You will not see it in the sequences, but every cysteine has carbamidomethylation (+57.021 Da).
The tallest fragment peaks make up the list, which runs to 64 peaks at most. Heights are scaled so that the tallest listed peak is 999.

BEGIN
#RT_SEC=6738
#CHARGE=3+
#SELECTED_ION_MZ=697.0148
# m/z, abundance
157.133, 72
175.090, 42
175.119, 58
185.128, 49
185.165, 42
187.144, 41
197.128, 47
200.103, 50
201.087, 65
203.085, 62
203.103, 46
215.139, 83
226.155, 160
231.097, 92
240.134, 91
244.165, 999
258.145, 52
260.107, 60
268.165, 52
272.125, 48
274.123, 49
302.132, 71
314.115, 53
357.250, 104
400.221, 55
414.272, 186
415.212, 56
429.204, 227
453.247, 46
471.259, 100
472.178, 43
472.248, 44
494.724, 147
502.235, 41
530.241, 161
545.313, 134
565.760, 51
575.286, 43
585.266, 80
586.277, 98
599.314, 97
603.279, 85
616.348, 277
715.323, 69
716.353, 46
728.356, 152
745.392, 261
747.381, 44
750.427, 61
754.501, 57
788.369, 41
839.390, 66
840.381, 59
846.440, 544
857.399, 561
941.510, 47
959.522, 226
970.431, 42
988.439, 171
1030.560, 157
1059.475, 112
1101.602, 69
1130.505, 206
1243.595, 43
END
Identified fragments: 244.17: y_2 +PK | 357.25: y_3 +L | 414.27: y_4 +G | 545.31: y_5 +M | 616.35: y_6 +A | 745.39: y_7 +E | 846.44: y_8 +T | 959.52: y_9 +L | 1030.56: y_10 +A | 1101.60: y_11 +A | 272.13: b_3 +AAE | 400.22: b_4 +K | 471.26: b_5 +A | 599.31: b_6 +Q | 728.36: b_7 +E | 857.40: b_8 +E | 429.20: b_8++ | 988.44: b_9 +M | 494.72: b_9++ | 1059.48: b_10 +A | 530.24: b_10++ | 1130.51: b_11 +A | 565.76: b_11++ | 1243.60: b_12 +L | 226.16: y_2-H2O | 415.21: y_8-NH3++ | 941.51: y_9-H2O | 453.25: b_5-H2O | 839.39: b_8-H2O | 840.38: b_8-NH3 | 970.43: b_9-H2O | 157.13: int AL-CO | 175.09: int MA-CO | 185.13: int AL | 187.14: int LT-CO | 197.13: int LT-H2O | 200.10: int AQ | 201.09: int AE | 203.09: int MA | 203.10: int TE-CO | 215.14: int LT | 231.10: int TE | 240.13: int EK-H2O | 258.15: int EK | 260.11: int AMG | 268.17: int GLP | 274.12: int MAA | 302.13: int TEA
Likeliest peptide: AAEKAQEEMAALTEAMGLPK, probability 99%
Modifications: none | Formula: C88H149N23O31S2 | Mass error: -0.3 ppm | Share of listed intensity explained: 88% | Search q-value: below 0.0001 | From protein: Nucleoid-associated protein SPO3570 (SPO3570, Q5LMJ3) | Species: Ruegeria pomeroyi | Observed mass: 2088.023 Da

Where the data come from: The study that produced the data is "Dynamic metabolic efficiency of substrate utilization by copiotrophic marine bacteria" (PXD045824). Species listed for the study: Alteromonas macleodii and Ruegeria pomeroyi DSS-3. Digest: trypsin. Source instrument: Orbitrap Fusion.